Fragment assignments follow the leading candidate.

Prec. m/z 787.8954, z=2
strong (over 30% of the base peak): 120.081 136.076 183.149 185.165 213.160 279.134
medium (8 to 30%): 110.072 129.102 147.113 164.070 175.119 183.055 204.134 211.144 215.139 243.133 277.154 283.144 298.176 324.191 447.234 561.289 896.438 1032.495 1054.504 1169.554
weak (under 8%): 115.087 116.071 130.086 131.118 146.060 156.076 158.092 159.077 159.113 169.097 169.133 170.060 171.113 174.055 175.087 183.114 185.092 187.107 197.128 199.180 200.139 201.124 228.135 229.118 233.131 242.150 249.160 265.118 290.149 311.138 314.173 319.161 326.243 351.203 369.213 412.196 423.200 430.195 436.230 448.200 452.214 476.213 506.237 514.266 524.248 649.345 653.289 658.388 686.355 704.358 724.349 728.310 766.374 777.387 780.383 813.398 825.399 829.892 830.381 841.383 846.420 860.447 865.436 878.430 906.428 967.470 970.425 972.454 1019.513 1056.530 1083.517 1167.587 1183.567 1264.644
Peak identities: 120.081 = Imm-F, 129.102 = y_1-H2O, 130.086 = y_1-NH3, 136.076 = Imm-Y, 147.113 = y_1, 187.107 = y_2-NH3, 204.134 = y_2, 283.144 = a_2, 298.176 = internal-PLS, 311.138 = b_2, 319.161 = y_3, 369.213 = internal-PLSA, 430.195 = y_4-H2O, 448.200 = y_4, 561.289 = y_5, 724.349 = y_6, 825.399 = y_7, 878.430 = y_8-H2O, 896.438 = y_8, 967.470 = y_9, 1054.504 = y_10, 1167.587 = y_11, 1264.644 = y_12
Best hit: FYPLSAATYIEDGK
Est. probability: 90%
Monoisotopic mass: 1573.7664 Da; Cleavages seen: 12 of 13; Specificity: one end was not made by the enzyme; Order taken from the database: F1-Y2

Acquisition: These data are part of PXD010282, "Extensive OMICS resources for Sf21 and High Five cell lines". Species listed for the study: Spodoptera frugiperda and Trichoplusia ni. Recorded for this sample: strain: Sf21; material: cells; extract: tryptic peptides, high pH reversed-phase prefractionated; method: MaxQuant Andromeda peak list, HCD FTMS. Cleavage enzyme: trypsin. Fragment peaks have been charge-reduced to 1+ wherever their charge could be determined.